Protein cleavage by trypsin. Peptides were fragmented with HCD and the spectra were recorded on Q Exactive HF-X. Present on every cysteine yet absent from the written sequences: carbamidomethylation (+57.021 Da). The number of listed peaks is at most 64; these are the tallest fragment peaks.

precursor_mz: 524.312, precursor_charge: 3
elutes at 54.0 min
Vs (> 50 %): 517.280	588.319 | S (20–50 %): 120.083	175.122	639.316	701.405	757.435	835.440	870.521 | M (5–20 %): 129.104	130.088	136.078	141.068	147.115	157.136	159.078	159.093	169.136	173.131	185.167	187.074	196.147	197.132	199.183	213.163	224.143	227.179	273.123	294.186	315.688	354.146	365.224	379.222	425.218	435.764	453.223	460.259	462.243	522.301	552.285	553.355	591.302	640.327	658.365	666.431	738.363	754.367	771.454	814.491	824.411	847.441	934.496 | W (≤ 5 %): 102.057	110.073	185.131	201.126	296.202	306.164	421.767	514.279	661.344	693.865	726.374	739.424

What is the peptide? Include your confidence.
1. GFKEPVVLLAGGLDR, probability 99%

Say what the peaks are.
imm. E	102.057
imm. F	120.083
internal LA-CO	157.136
internal PV-CO	169.136
y1	175.122
internal LA	185.131
internal VL-CO	185.167
internal PV	197.132
internal LL-CO	199.183
internal VL	213.163
internal LL	227.179
y2-NH3	273.123
internal PVV	296.202
b7^2	379.222
b8^2	435.764
y4	460.259
b4	462.243
y5	517.280
y6	588.319
b6	658.365
y7	701.405
b7-H2O	739.424
b7	757.435
y8	814.491
b8	870.521

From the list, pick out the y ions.
y1, y4, y5, y6, y7 and y8.

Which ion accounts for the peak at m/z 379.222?
m/z 379.222 is labelled b7^2, which refers to the first 7 residues (GFKEPVV), charge 2+.

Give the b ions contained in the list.
b4, b6, b7 and b8.

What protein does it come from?
UDP-N-acetylmuramoylalanine--D-glutamate ligase (murD, A0A1D2LHU6, Brochothrix thermosphacta), residues 344 to 358.